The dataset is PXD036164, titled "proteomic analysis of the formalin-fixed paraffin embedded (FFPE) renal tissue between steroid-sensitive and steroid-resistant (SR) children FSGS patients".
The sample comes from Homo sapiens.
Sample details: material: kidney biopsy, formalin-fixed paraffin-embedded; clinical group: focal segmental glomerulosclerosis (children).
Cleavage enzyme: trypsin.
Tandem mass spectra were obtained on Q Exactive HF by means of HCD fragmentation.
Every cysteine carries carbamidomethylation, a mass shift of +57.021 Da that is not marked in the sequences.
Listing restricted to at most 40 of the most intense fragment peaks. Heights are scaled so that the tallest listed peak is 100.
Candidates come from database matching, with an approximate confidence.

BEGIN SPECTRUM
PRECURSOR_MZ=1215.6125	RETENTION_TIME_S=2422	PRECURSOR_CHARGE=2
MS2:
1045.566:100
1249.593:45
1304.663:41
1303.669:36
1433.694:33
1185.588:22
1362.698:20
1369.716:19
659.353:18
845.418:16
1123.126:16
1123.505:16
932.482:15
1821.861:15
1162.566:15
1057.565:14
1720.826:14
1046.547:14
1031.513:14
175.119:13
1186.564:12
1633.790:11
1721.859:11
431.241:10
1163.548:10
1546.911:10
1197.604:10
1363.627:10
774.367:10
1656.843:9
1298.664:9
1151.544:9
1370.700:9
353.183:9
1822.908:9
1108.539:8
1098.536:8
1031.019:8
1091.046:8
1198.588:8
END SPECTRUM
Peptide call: NAPSPAATSSIAISGM[Oxidation]IADEVQQR
Confidence: 0.90
Mods: oxidation on M16
Monoisotopic mass: 2429.1857 Da
Cleavages seen: 11 of 23
Species: Homo sapiens
Order not shown by the fragments: N1-S4, P5-T8, S10-I11, A12-I13, G15-I17, E20-V21
Fragment matches:
1249.593 y11
1433.694 y13
1185.588 y11-CH4SO
1369.716 y13-CH4SO
659.353 y5
845.418 y7
1162.566 y10
1720.826 y16
1031.513 y20^2+ isotope
175.119 y1
1633.790 y15
431.241 y3
774.367 y6
1656.843 b18
353.183 APSP internal
1031.019 y20^2+